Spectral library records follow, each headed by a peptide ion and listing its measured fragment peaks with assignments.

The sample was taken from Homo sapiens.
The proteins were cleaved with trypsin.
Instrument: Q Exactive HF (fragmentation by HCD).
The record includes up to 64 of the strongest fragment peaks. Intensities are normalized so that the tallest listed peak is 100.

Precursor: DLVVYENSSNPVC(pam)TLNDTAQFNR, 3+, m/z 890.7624
965.442 / 100 (y8)
1353.628 / 92 (y11)
229.118 / 81 (b2)
328.188 / 78 (b3)
201.124 / 48 (a2)
1179.578 / 48 (y10)
1549.744 / 39 (y13)
736.372 / 38 (y6)
663.240 / 35
1078.533 / 34 (y9)
833.422 / 33
851.406 / 32 (y7)
635.328 / 22 (y5)
960.495 / 22
427.256 / 21 (b4)
235.120 / 19
564.288 / 18 (y4)
436.230 / 17 (y3)
1537.651 / 17
833.092 / 17
719.782 / 16
1127.651 / 16
857.085 / 16
881.451 / 15
1336.591 / 15 (y11-NH3)
1325.469 / 14
948.426 / 14 (y8-NH3)
272.171 / 14
1058.043 / 14
857.457 / 14
911.978 / 14
289.162 / 13 (y2)
834.406 / 13
863.442 / 13
226.120 / 13
1364.805 / 13
1103.512 / 13 (b10-H2O)
1230.626 / 13
872.474 / 13
719.366 / 12 (b6)
1438.592 / 12
197.129 / 12 (internal PV)
935.150 / 11
912.468 / 11
1061.518 / 11 (y9-NH3)
989.801 / 11
242.151 / 10
371.179 / 10 (internal PVC(pam))
874.388 / 10
1337.638 / 10
1532.753 / 9
1219.611 / 9
959.993 / 9
607.728 / 9
971.549 / 9
1256.696 / 9
1121.541 / 9
773.335 / 9
920.439 / 9 (b8)
775.368 / 9 (y13++)
828.421 / 9
827.418 / 9
814.396 / 9
590.323 / 9 (b5)
Confidence: 0.90

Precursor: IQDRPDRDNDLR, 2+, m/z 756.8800
747.874 / 100 (p-H2O++)
288.203 / 46 (y2)
739.362 / 36
738.871 / 19
678.828 / 16
725.359 / 16 (b6)
175.119 / 15 (y1)
1225.558 / 15 (b10)
726.864 / 14
578.794 / 11 (y9++)
735.866 / 10
1208.540 / 9 (b10-NH3)
692.385 / 9
517.275 / 8 (y4)
586.338 / 6
569.790 / 6 (y9-H2O++)
788.403 / 6 (y6)
996.495 / 6 (b8)
669.824 / 6 (b11++)
657.291 / 6
613.283 / 6 (b10++)
129.103 / 5
718.355 / 5
1207.546 / 5 (b10-H2O)
600.390 / 5
582.381 / 4
734.366 / 4
730.353 / 4
601.319 / 4
674.322 / 4
641.336 / 4
717.861 / 4
632.299 / 4 (y5)
513.281 / 4 (b4)
1310.567 / 3
110.072 / 3
615.281 / 3 (y5-NH3)
733.876 / 3
147.113 / 3
1127.559 / 2
1110.519 / 2 (b9)
543.336 / 2
693.380 / 2
272.173 / 2
303.409 / 2
738.352 / 2
724.848 / 2
381.223 / 2
1190.524 / 2
771.378 / 2 (y6-NH3)
738.488 / 2
750.703 / 2
585.334 / 2
157.109 / 2 (y1-H2O)
1339.650 / 2
712.342 / 2
704.870 / 2
979.462 / 2 (b8-NH3)
698.664 / 2
978.484 / 2 (b8-H2O)
1183.543 / 2
642.354 / 2
714.471 / 2
720.313 / 2
Confidence: 0.99

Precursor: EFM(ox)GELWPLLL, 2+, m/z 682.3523
909.380 / 100 (b7)
245.186 / 96 (y2)
211.144 / 92 (internal PL)
183.149 / 73 (internal PL-CO)
406.143 / 60 (b3-H2O)
592.204 / 57 (b5-H2O)
455.323 / 56 (y4)
705.291 / 52 (b6-H2O)
120.081 / 50 (imm. F)
723.298 / 45 (b6)
324.227 / 44 (internal PLL)
159.091 / 38 (imm. W)
891.366 / 35 (b7-H2O)
130.065 / 28
175.119 / 25
452.767 / 23
845.379 / 23 (b7-CH4SO)
132.102 / 22 (y1)
129.102 / 22
201.122 / 22
110.071 / 20
136.076 / 20
463.166 / 19 (b4-H2O)
227.175 / 19 (y2-H2O)
881.382 / 18 (a7)
199.180 / 18
904.521 / 17
610.221 / 17 (b5)
243.135 / 15 (internal EL)
1006.453 / 15 (b8)
606.364 / 14
864.374 / 14
147.113 / 14
249.122 / 14 (a2)
455.198 / 14
1119.513 / 13 (b9)
102.055 / 13 (a1)
334.107 / 12 (internal M(ox)GE)
678.282 / 11
1007.438 / 11
277.118 / 11 (b2)
659.294 / 11
215.139 / 10 (internal EL-CO)
272.124 / 10
229.117 / 10
605.367 / 10
633.262 / 10
397.225 / 9 (internal LWP)
807.467 / 9
183.113 / 9
597.333 / 9
481.170 / 9 (b4)
687.283 / 9
751.265 / 9
660.328 / 9
300.162 / 9
641.406 / 9 (y5)
295.113 / 8 (internal FM(ox))
828.377 / 8
732.406 / 8
1007.026 / 8
308.198 / 8
187.087 / 8
143.118 / 8
Confidence: 0.99